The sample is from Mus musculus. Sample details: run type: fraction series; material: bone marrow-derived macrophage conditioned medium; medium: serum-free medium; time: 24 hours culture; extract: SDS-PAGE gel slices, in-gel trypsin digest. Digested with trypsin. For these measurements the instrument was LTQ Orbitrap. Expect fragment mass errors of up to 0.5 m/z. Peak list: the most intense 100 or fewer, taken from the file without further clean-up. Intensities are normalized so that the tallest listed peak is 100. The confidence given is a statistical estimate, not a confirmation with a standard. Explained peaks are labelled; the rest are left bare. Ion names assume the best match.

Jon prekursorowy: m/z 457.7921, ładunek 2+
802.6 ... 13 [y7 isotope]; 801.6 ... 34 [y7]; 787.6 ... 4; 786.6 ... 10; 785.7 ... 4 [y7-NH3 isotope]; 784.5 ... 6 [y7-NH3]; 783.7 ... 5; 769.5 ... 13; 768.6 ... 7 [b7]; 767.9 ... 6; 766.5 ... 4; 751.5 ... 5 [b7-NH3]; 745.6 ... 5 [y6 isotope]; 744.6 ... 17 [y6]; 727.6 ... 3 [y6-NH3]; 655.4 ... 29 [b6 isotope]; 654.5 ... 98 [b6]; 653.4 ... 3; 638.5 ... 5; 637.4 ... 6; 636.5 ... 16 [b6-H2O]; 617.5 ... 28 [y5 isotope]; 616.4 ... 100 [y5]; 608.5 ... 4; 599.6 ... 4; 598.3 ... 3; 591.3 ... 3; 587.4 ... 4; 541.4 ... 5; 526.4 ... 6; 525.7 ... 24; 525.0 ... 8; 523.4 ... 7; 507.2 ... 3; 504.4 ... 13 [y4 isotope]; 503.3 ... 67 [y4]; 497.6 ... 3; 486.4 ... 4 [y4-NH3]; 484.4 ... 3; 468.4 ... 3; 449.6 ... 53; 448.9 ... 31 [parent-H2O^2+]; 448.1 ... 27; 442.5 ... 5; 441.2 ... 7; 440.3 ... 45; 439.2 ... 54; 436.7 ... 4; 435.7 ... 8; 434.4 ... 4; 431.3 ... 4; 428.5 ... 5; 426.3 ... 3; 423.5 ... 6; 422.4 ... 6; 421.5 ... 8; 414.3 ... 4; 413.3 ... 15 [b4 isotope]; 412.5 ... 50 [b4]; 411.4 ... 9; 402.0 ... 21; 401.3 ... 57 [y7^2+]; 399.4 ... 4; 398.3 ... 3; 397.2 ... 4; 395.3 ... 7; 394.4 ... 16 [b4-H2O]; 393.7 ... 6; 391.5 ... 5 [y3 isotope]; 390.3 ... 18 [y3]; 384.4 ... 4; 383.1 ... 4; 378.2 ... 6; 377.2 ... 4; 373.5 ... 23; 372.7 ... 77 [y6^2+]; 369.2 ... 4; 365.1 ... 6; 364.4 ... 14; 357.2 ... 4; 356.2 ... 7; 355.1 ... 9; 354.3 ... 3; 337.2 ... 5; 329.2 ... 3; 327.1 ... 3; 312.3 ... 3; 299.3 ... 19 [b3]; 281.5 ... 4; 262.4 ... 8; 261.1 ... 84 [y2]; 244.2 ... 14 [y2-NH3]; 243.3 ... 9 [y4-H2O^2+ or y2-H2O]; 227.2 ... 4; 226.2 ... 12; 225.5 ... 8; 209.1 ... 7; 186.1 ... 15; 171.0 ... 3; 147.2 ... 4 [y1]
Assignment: IGKLIENK (prob. 0.99)
Theoretical neutral mass: 913.5597 Da
Explained intensity: 59%
Backbone bonds with an ion: 7 of 7
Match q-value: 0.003
Species: Mus musculus
Order not shown by the fragments: none